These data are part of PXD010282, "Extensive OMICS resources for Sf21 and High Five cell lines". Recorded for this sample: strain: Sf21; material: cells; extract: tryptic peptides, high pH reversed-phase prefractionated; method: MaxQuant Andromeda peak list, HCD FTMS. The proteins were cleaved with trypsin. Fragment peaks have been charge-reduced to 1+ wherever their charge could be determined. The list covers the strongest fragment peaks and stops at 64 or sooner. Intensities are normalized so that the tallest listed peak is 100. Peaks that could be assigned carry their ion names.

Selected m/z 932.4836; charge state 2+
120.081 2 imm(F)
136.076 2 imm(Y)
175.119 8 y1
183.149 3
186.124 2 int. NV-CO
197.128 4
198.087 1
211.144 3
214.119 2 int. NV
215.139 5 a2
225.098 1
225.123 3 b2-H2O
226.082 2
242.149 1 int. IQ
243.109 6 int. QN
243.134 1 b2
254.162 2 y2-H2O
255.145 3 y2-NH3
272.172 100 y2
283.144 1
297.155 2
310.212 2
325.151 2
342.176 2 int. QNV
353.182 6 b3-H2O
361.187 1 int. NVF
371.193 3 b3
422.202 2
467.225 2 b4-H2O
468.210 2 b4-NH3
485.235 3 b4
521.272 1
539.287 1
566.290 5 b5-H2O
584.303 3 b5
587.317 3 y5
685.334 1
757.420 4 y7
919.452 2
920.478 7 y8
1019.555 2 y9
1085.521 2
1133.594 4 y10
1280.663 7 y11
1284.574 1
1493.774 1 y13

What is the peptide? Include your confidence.
EIQNVFNVYGITVDPR (near certain)

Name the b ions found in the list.
b2, b3, b4 and b5.